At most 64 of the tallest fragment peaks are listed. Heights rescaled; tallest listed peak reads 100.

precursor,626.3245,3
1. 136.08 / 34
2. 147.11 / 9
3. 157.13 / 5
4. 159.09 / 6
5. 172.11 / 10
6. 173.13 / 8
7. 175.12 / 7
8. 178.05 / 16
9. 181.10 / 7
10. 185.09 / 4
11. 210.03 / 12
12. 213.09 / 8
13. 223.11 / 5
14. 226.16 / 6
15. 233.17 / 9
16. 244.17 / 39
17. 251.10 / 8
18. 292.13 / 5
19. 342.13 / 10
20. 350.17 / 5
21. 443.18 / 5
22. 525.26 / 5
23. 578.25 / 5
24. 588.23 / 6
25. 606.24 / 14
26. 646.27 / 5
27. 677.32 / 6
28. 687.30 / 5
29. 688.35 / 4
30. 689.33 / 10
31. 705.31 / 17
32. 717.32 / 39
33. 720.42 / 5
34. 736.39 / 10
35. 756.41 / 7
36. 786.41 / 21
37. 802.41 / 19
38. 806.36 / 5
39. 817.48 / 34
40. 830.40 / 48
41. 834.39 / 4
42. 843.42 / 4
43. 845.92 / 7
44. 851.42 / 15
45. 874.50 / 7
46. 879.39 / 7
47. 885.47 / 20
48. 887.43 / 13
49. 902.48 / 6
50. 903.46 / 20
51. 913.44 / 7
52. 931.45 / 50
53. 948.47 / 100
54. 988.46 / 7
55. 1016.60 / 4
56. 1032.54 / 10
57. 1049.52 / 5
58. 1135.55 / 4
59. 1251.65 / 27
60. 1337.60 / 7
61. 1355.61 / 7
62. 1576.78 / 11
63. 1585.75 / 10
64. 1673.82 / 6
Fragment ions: y1 (175.12); a7 (689.33); b7 (717.32); y6 (720.42); y7 (817.48); y16 2+ (903.46)
Putative IDs:
1. AASDIAM(cam)TELPPTHPIR, 0.15
2. (cam)-AASDIAMTELPPTHPIR, 0.10
3. AASDIAMTE(cam)LPPTHPIR, 0.05
The fragments leave the site open.
Precursor neutral mass: 1875.952 Da

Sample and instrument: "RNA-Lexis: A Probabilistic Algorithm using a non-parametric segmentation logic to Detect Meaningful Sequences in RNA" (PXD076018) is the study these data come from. The sample was taken from Homo sapiens. The peptides come from proteins digested with trypsin. What were the spectra measured on? Orbitrap Exploris 480. Peaks come from MaxQuant's processed lists, in which most multiply charged fragments are given as 1+.